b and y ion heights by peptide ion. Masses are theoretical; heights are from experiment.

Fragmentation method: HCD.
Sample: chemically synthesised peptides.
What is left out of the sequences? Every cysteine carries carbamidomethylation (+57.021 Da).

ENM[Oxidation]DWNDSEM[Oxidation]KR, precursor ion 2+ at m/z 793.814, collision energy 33
-----
175.1190 / 72 y1+
244.0928 / 43 b2+
303.2139 / 24 y2+
391.1282 / 15 b3+
450.2493 / 20 y3+
506.1552 / 12 b4+
541.2402 / 40 y8++
579.2919 / 13 y4+
598.7537 / 17 y9++
666.3239 / 71 y5+
672.2714 / 16 y10++
729.2928 / 10 y11++
781.3509 / 60 y6+
895.3938 / 100 y7+
1081.4731 / 43 y8+
1196.5001 / 42 y9+
-----

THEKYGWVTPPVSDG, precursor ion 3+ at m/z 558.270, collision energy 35
-----
191.0663 / 90 y2+
239.1139 / 62 b2+
278.0983 / 39 y3+
368.1565 / 25 b3+
451.7114 / 8 b7++
474.2195 / 4 y5+
496.2514 / 11 b4+
501.2456 / 25 b8++
551.7695 / 100 b9++
571.2722 / 7 y6+
600.2958 / 35 b10++
648.8222 / 9 b11++
659.3148 / 7 b5+
698.3564 / 2 b12++
716.3362 / 4 b6+
771.3883 / 3 y8+
902.4155 / 10 b7+
957.4677 / 3 y9+
1001.4839 / 12 b8+
1102.5316 / 18 b9+
-----

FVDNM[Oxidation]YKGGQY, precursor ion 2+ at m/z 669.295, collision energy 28
-----
182.0812 / 25 y1+
247.1441 / 50 b2+
310.1397 / 4 y2+
362.1711 / 19 b3+
367.1612 / 1 y3+
424.1827 / 5 y4+
431.6918 / 3 y7++
476.2140 / 5 b4+
488.7133 / 4 y8++
514.7289 / 4 b9++
546.2267 / 8 y9++
552.2776 / 25 y5+
578.7582 / 11 b10++
595.7610 / 6 y10++
623.2494 / 11 b5+
715.3409 / 35 y6+
786.3127 / 5 b6+
862.3763 / 16 y7+
914.4077 / 3 b7+
971.4291 / 2 b8+
976.4193 / 23 y8+
1028.4506 / 17 b9+
1091.4463 / 100 y9+
1156.5092 / 10 b10+
1190.5146 / 5 y10+
-----

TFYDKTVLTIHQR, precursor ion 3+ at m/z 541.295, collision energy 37
-----
175.1190 / 38 y1+
220.6219 / 29 y3++
249.1234 / 38 b2+
277.1639 / 6 y4++
303.1775 / 31 y2+
327.6877 / 6 y5++
384.2298 / 5 y6++
412.1867 / 2 b3+
440.2365 / 87 y3+
484.2878 / 2 y8++
527.2136 / 3 b4+
548.3353 / 9 y9++
553.3205 / 57 y4+
605.8488 / 6 y10++
654.3682 / 100 y5+
687.3804 / 9 y11++
756.3563 / 11 b6+
767.4523 / 87 y6+
855.4247 / 4 b7+
866.5207 / 50 y7+
967.5684 / 51 y8+
1095.6633 / 5 y9+
1210.6902 / 3 y10+
-----

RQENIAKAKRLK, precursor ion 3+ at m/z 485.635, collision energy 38
-----
147.1128 / 14 y1+
414.2096 / 14 b3+
528.2525 / 100 b4+
544.3929 / 20 y4+
615.4301 / 67 y5+
641.3365 / 32 b5+
712.3737 / 21 b6+
743.5250 / 52 y6+
814.5621 / 33 y7+
-----

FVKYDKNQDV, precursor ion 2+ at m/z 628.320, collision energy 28
-----
247.1441 / 29 b2+
505.2511 / 100 y8++
538.3024 / 11 b4+
569.7800 / 62 b9++
603.3097 / 15 y5+
653.3293 / 11 b5+
718.3366 / 30 y6+
881.4000 / 84 y7+
1009.4949 / 83 y8+
-----

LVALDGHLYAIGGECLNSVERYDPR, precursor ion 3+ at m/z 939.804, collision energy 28
-----
175.1190 / 6 y1+
213.1598 / 4 b2+
272.1717 / 100 y2+
284.1969 / 4 b3+
706.3882 / 5 b7+
819.4723 / 5 b8+
826.3783 / 1 y14++
918.4389 / 3 y16++
934.4741 / 3 y7+
982.5356 / 3 b9+
999.9705 / 2 y17++
1053.5728 / 2 b10+
1056.5251 / 1 b20++
1125.0420 / 1 y19++
1166.6569 / 2 b11+
1211.0663 / 2 y21++
1273.6208 / 16 b23++
1303.1268 / 2 y23++
-----

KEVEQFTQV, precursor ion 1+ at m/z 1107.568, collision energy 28
-----
246.1448 / 8 y2+
347.1925 / 14 y3+
357.2133 / 10 b3+
486.2558 / 22 b4+
614.3144 / 46 b5+
622.3195 / 18 y5+
751.3621 / 6 y6+
761.3828 / 100 b6+
862.4305 / 83 b7+
990.4891 / 94 b8+
-----

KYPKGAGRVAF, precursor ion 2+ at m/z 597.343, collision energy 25
-----
166.0863 / 10 y1+
237.1234 / 5 y2+
292.1656 / 25 b2+
403.2376 / 7 y8++
451.7640 / 98 y9++
479.2851 / 2 b9++
514.8036 / 5 b10++
517.3133 / 3 b4+
533.2957 / 43 y10++
677.3729 / 25 y7+
805.4679 / 7 y8+
902.5207 / 100 y9+
1065.5840 / 8 y10+
-----

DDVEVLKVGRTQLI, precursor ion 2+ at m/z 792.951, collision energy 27
-----
132.1019 / 1 y1+
231.0612 / 9 b2+
245.1860 / 6 y2+
330.1296 / 36 b3+
373.2445 / 3 y3+
457.7927 / 6 y8++
459.1722 / 100 b4+
474.2922 / 3 y4+
514.3348 / 11 y9++
556.3090 / 5 b10++
558.2406 / 81 b5+
563.8690 / 29 y10++
606.8328 / 2 b11++
628.3903 / 25 y11++
630.3933 / 10 y5+
670.8621 / 33 b12++
671.3246 / 39 b6+
677.9245 / 88 y12++
687.4148 / 91 y6+
727.4041 / 67 b13++
735.4379 / 28 y13++
786.4832 / 96 y7+
799.4196 / 6 b7+
898.4880 / 35 b8+
914.5782 / 78 y8+
955.5095 / 5 b9+
1027.6622 / 58 y9+
1111.6106 / 6 b10+
1126.7307 / 16 y10+
1212.6583 / 2 b11+
1255.7732 / 7 y11+
1340.7168 / 2 b12+
-----

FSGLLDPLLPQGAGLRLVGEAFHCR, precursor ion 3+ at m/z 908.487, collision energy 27
-----
175.1190 / 2 y1+
235.1077 / 2 b2+
292.1292 / 8 b3+
405.2133 / 11 b4+
518.2973 / 6 b5+
622.8195 / 1 y10++
633.3243 / 11 b6+
690.3140 / 1 y5+
707.8723 / 2 y12++
743.3908 / 1 y13++
771.9016 / 1 y14++
843.4611 / 3 b8+
884.4572 / 49 y16++
940.9992 / 7 y17++
956.5452 / 6 b9+
997.5413 / 3 y18++
1046.0676 / 100 y19++
1088.5305 / 1 y9+
1103.5812 / 44 y20++
1160.1232 / 23 y21++
1245.1759 / 2 y23++
-----

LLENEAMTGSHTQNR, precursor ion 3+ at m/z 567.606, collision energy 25
-----
175.1190 / 1 y1+
227.1754 / 21 b2+
289.1619 / 1 y2+
328.1672 / 1 y5++
356.2180 / 3 b3+
371.6832 / 1 y6++
400.1939 / 2 y7++
417.2205 / 1 y3+
450.7177 / 6 y8++
470.2609 / 1 b4+
516.2380 / 9 y9++
518.2681 / 3 y4+
551.7565 / 18 y10++
599.3035 / 1 b5+
616.2778 / 10 y11++
655.3270 / 1 y5+
670.3406 / 1 b6+
673.2993 / 29 y12++
737.8206 / 100 y13++
742.3591 / 1 y6+
794.3626 / 22 y14++
799.3806 / 4 y7+
900.4282 / 5 y8+
1031.4688 / 3 y9+
1102.5059 / 2 y10+
1231.5485 / 1 y11+
-----

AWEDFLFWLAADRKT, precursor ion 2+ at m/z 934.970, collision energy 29
-----
120.0655 / 2 y1+
248.1605 / 7 y2+
258.1237 / 100 b2+
387.1663 / 16 b3+
404.2616 / 48 y3+
502.1932 / 26 b4+
519.2885 / 18 y4+
590.3256 / 44 y5+
649.2617 / 22 b5+
661.3628 / 74 y6+
762.3457 / 18 b6+
774.4468 / 62 y7+
909.4141 / 6 b7+
960.5261 / 54 y8+
1107.5946 / 43 y9+
1220.6786 / 13 y10+
1367.7471 / 4 y11+
-----

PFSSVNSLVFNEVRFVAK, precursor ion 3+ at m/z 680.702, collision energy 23
-----
147.1128 / 2 y1+
218.1499 / 1 y2+
245.1284 / 18 b2+
332.1605 / 4 b3+
360.2318 / 1 y6++
518.2609 / 1 b5+
555.3087 / 1 y9++
604.8430 / 2 y10++
632.3038 / 1 b6+
704.9010 / 2 y12++
761.9225 / 9 y13++
811.4567 / 5 y14++
832.4199 / 1 b8+
854.9727 / 14 y15++
862.4437 / 1 b15++
898.4887 / 100 y16++
911.9780 / 3 b16++
931.4883 / 2 b9+
947.4965 / 3 b17++
962.5418 / 1 y8+
972.0229 / 27 y17++
1109.6102 / 1 y9+
-----